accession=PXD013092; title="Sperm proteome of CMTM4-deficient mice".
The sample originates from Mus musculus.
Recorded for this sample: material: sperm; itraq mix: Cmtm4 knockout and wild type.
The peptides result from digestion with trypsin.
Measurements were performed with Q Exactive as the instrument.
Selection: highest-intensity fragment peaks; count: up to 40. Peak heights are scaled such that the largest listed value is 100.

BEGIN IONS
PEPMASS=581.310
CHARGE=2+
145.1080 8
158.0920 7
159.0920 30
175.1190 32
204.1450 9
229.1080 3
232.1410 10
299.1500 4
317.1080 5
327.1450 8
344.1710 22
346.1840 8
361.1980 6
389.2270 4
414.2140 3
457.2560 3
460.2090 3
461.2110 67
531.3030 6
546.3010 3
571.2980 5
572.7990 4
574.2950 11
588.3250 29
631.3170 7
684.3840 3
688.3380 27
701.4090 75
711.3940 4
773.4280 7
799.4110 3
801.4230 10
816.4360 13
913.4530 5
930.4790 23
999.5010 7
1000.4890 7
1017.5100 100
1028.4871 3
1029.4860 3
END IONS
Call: [+144.1021]-SNDIGGLWR - near certain
Chemical formula: C48[13C]3H80N15[15N]O15
Bond coverage: 8 of 8
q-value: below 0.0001
From protein: Flavin-containing monooxygenase (Gm4846, B2RWH8)
Organism: Mus musculus
Neutral mass: 1160.605 Da
Residues whose order the peaks leave open: none
Explained peaks:
ion	m/z
cleaved tag	145.11
y(1)-17	158.09
imm(W)	159.09
y(1)	175.12
a(1)	204.15
b(1)	232.14
y(2)-17	344.17
b(2)	346.18
y(2)	361.20
internal-GGLW	414.21
y(3)-17	457.26
b(3)	461.21
y(4)	531.30
a(4)	546.30
y(5)-17	571.30
precursor-17(2+)	572.80
b(4)	574.30
y(5)	588.33
b(5)	631.32
y(6)-17	684.38
b(6)	688.34
y(6)	701.41
a(7)	773.43
y(7)-17	799.41
b(7)	801.42
y(7)	816.44
y(8)-17	913.45
y(8)	930.48